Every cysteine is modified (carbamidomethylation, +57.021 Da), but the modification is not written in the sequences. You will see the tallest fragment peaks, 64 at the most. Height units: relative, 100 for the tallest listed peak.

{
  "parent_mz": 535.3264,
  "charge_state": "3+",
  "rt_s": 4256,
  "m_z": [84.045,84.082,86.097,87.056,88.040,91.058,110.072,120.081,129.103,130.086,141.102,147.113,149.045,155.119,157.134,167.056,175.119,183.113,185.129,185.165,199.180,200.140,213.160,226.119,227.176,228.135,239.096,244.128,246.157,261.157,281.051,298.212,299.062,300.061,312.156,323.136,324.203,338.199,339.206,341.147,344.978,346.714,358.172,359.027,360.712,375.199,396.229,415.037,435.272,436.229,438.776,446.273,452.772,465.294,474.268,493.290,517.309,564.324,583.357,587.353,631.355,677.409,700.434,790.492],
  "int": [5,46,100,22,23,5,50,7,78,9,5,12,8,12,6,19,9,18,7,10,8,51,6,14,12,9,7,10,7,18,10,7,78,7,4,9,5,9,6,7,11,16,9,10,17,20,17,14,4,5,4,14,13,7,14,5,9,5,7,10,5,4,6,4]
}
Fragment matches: 147.11 y1, 261.16 y2, 375.20 y3, 474.27 y4, 587.35 y5, 700.43 y6, 228.14 b2, 583.36 b5, 360.71 b6^2, 396.23 b7^2, 452.77 b8^2, 129.10 y1-H2O, 130.09 y1-NH3, 244.13 y2-NH3, 358.17 y3-NH3, 339.21 b3-NH3, 87.06 a1, 200.14 a2, 157.13 internal-AL-CO, 185.13 internal-AL, 185.17 internal-LV-CO, 199.18 internal-LI-CO, 213.16 internal-LV, 227.18 internal-LI, 298.21 internal-ALI, 435.27 internal-LHAL, 436.23 internal-NLHA, 493.29 internal-KNLH, 84.08 immonium K-NH3, 86.10 immonium L/I, 110.07 immonium H
Proposed peptide: NLKNLHALILVNNK
Posterior probability: 99%
Mods: none | Elemental formula: C72H126N22O19 | Calculated mass: 1602.9570 Da | Error: +0.3 ppm | Bond coverage: 10 of 13 | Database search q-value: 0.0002 | Observed mass: 1602.957 Da | Order taken from the database: N1-L2, K3-L5

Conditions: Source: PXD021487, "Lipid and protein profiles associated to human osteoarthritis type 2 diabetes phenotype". In terms of species, the sample is from Homo sapiens. Sample details: material: cartilage; clinical group: osteoarthritis. The protease here was trypsin. Fragmentation was carried out by HCD, with Q Exactive as the instrument.